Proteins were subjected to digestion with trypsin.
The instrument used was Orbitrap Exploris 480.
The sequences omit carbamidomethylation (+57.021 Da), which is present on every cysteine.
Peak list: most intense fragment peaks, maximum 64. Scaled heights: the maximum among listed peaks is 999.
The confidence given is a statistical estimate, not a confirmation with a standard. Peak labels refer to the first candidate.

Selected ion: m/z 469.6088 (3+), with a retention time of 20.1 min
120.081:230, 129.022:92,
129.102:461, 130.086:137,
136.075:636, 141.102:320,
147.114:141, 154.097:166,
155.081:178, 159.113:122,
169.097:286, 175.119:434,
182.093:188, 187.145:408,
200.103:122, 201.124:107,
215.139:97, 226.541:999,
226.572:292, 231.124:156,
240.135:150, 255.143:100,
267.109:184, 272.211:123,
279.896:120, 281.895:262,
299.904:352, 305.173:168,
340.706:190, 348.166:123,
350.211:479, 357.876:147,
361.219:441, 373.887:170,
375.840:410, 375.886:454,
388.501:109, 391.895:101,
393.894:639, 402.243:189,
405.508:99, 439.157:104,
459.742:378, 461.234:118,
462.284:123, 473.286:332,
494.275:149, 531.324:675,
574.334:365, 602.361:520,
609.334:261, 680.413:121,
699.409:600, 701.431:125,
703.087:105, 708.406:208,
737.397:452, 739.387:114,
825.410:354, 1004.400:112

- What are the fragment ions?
  175.119 y1 +R; 361.219 y3 +SV; 531.324 y5 +AV; 602.361 y6 +A; 699.409 y7 +P; 350.211 y7++; 215.139 b2 +TL; 609.334 b5 +KHE; 305.173 b5++; 708.406 b6 +V; 462.284 b4-H2O; 187.145 a2; 680.413 a6; 240.135 int. PAA; 494.275 int. KHEV

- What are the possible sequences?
  TLKHEVPAAVSVR
ID confidence: 99%
Likely also present: QAYTALNR/2 at m/z 468.75, with 200.103 b2; 402.243 y3; 473.286 y4; 574.334 y5; 737.397 y6